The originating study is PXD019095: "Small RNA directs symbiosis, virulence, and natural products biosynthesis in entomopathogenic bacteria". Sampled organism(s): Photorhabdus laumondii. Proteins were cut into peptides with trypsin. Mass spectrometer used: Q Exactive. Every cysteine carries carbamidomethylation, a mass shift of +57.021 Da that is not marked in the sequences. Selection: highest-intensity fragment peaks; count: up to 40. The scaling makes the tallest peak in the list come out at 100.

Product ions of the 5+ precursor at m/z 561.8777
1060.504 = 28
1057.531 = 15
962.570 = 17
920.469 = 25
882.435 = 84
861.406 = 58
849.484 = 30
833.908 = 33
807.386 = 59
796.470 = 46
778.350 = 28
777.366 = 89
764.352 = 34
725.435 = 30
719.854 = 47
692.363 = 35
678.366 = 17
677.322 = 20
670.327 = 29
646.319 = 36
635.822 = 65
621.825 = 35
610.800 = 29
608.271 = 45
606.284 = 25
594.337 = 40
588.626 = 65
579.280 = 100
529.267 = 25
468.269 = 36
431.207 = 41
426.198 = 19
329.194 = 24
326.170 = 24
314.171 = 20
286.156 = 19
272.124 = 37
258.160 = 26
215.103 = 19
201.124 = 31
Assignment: GDVVDLPTGSTPLDFAYHIHSDVGHR - fairly high, 90%
Modifications: none
Precursor error: +0.1 ppm
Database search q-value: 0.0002
Protein: GTP pyrophosphokinase (relA, A0A6L9JLX8)
Position in protein: 412-437
Protein's organism: Photorhabdus laumondii
Order taken from the database: G1-V3, V4-T11, S21-D22, V23-R26
What each peak is: internal DV at 215.103; b3 at 272.124; internal DVV at 314.171; internal DLP at 326.170; y4 at 468.269; y9++ at 529.267; y15+++ at 588.626; y10++ at 610.800; y11++ at 646.319; y6 at 670.327; y12++ at 719.854; y13++ at 777.366; y7 at 807.386; y14++ at 833.908; y15++ at 882.435; y8 at 920.469; y9 at 1057.531